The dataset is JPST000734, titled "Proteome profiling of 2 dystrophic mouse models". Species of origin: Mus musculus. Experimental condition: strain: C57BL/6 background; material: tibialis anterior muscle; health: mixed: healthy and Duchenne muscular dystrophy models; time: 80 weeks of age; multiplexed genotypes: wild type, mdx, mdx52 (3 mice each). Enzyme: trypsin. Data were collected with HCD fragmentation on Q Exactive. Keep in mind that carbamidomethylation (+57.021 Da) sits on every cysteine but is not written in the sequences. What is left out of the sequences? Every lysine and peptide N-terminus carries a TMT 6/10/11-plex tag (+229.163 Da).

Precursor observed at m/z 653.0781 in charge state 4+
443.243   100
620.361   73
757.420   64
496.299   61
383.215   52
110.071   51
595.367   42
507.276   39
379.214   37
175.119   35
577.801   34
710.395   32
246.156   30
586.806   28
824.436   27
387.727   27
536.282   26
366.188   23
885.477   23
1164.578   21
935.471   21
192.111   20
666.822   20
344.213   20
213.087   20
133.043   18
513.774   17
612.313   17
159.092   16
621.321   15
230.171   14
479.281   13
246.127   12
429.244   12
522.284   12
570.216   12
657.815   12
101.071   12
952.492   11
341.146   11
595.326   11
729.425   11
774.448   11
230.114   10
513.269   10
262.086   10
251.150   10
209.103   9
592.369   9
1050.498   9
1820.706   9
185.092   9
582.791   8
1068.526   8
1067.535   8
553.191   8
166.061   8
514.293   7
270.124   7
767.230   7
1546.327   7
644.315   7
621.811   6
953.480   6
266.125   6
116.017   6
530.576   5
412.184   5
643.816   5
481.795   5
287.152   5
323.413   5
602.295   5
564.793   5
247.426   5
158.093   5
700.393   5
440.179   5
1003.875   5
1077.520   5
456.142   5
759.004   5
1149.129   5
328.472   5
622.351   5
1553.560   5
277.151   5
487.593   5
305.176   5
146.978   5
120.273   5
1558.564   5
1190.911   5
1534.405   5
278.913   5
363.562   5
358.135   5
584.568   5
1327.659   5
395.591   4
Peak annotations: y1 at 175.119 | y2 at 246.156 | y3 at 383.215 | y3^2+ at 192.111 | y4 at 496.299 | y5 at 595.367 | y6 at 710.395 | y7 at 824.436 | y8 at 952.492 | y10 at 1164.578 | y10^2+ at 582.791 | b1 at 344.213 | b2 at 507.276 | b3 at 620.361 | b4 at 757.420 | b4^2+ at 379.214 | b5 at 885.477 | b5^2+ at 443.243 | b6^2+ at 536.282 | b7^2+ at 586.806 | b8^2+ at 666.822 | y1-NH3 at 158.093 | y3-NH3 at 366.188 | y8-NH3 at 935.471 | y9-NH3 at 1050.498 | b7-H2O^2+ at 577.801 | b8-H2O^2+ at 657.815 | a2 at 479.281 | a3 at 592.369 | a4 at 729.425 | internal PD-CO at 185.092 | internal HA at 209.103 | internal PD at 213.087 | internal LH at 251.150 | internal TC at 262.086 | internal HQ at 266.125 | internal YL at 277.151 | internal PDQ at 341.146 | internal DQN at 358.135 | internal PDQND at 570.216 | Q immonium at 101.071 | H immonium at 110.071 | C(cam) immonium at 133.043 | W immonium at 159.092 | cleaved tag at 230.171 | y8 isotope at 953.480
Proposed peptides:
1. NYLHQWTCLPDQNDVIHAR	confident
PTMs: only the fixed ones
Cleavages seen: 17 of 18
Taxon: Mus musculus
Measured neutral mass: 2608.283 Da